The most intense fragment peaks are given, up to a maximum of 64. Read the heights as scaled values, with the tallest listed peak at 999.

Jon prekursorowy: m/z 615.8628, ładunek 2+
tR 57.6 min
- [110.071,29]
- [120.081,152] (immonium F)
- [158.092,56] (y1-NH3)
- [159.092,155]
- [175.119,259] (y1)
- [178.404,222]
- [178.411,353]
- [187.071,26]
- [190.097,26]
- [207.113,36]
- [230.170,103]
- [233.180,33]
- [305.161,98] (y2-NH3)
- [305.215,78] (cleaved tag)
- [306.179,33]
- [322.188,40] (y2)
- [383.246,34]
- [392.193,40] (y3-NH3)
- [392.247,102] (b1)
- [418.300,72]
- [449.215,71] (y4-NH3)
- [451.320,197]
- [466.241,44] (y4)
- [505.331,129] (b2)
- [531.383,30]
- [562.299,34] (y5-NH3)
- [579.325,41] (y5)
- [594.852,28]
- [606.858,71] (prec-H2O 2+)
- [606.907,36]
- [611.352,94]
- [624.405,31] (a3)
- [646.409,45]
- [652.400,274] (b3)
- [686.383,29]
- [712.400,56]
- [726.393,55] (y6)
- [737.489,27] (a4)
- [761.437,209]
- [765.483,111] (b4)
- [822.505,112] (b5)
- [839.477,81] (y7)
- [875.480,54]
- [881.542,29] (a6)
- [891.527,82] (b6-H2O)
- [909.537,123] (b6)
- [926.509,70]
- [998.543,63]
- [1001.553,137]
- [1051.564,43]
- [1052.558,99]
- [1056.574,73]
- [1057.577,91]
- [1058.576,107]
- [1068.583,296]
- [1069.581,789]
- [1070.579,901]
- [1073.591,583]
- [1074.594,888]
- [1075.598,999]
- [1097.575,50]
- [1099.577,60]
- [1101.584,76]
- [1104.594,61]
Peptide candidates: {"(+304.21)-SIFLGSFR": "99%"}
Formula: C52[13C]7H92N12[15N]2O14
Error: +1.4 ppm
Share of listed intensity explained: 23%
Bonds covered: 7 of 7
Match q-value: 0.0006
From protein: Protein diaphanous homolog 1 (DIAPH1, O60610)
Position in protein: 861-868
Neutral mass: 1229.711 Da

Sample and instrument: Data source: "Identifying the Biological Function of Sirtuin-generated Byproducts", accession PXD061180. The sample derives from Homo sapiens. Sample details: strain: HCT116; material: cell lysate; extract: soluble fraction after 48-58 °C heat gradient; multiplexed treatments: water control, O-acetyl-ADP-ribose, ADP-ribose, nicotinamide, NAD, AMP (1 mM each). Digestion of the proteins employed trypsin. MS instrument: Orbitrap Fusion Lumos | fragmentation: HCD.